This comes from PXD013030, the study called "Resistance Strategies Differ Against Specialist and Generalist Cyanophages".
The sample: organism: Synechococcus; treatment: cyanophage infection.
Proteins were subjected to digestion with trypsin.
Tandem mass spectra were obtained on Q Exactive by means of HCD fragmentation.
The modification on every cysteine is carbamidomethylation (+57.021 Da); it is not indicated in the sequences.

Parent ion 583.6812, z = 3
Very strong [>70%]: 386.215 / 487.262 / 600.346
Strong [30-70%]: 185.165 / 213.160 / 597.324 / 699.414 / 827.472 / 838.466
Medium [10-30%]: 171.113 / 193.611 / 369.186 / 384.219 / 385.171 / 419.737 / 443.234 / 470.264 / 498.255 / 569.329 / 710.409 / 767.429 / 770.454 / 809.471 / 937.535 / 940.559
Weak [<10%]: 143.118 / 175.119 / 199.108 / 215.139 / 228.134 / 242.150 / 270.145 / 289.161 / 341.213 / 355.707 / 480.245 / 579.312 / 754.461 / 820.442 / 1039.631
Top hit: LVPTADLVIGAVLTPGGR
How sure: very high, 99%
Modifications: none
Molecular formula: C79H137N21O23
Mass error: +1.2 ppm
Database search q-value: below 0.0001
Neutral mass: 1748.022 Da
Order taken from the database: L1-V2, P3-D6
Peak identities: y1 +R at 175.119, y3 +GG at 289.161, y4 +P at 386.215, y4++ at 193.611, y5 +T at 487.262, y6 +L at 600.346, y7 +V at 699.414, y8 +A at 770.454, y9 +G at 827.472, y10 +I at 940.559, y11 +V at 1039.631, b2 +LV at 213.160, b6 at 597.324, b7 +L at 710.409, b8 +V at 809.471, y4-NH3 at 369.186, b6-H2O at 579.312, a2 at 185.165, a6 at 569.329, internal-IG-CO at 143.118, internal-IG at 171.113, internal-PT at 199.108, internal-LT at 215.139, internal-GAV at 228.134, internal-IGA at 242.150, internal-PTA at 270.145, internal-PTAD at 385.171, internal-PTADL at 498.255